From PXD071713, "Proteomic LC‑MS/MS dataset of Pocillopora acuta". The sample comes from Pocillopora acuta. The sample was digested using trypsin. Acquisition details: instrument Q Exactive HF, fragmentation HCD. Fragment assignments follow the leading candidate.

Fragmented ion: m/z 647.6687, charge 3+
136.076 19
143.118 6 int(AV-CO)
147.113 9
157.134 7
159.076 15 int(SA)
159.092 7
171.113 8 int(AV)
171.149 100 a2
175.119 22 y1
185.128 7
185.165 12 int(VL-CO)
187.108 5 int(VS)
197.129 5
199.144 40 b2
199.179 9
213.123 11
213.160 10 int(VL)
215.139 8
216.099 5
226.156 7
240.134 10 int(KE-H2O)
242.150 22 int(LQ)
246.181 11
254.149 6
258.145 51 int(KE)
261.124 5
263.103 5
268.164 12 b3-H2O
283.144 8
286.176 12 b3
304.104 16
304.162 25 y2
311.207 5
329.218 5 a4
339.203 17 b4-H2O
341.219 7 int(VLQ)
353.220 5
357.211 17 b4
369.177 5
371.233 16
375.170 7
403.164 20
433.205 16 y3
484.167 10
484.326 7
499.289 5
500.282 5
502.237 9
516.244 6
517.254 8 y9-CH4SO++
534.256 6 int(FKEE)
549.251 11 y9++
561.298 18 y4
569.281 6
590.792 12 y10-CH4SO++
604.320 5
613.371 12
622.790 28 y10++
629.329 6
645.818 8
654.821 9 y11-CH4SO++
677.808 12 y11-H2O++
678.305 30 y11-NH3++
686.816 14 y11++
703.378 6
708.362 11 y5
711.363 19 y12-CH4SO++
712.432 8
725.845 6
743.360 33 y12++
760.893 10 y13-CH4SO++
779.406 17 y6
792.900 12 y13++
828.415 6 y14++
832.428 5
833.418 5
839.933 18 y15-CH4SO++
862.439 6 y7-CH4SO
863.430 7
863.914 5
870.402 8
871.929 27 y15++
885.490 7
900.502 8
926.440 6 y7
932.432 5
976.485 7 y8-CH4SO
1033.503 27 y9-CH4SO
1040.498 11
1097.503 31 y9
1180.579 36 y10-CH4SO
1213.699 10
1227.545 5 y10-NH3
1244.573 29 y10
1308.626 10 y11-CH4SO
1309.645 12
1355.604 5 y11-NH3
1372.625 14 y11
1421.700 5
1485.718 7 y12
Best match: VVSAVLQFGNM(ox)AFKEER
Estimated probability: 0.99
PTMs: oxidation on M11 | Chemical formula: C86H137N23O26S | Monoisotopic mass: 1939.9826 Da | Matched intensity: 70% | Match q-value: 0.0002 | Residues the ladder does not order: G9-N10
Likely interfering peptide: QEEDPKPYLQVELPVR, 3+, precursor 647.34. Ions: y4 484.326, y5 613.371, y6 712.432, y10 1213.699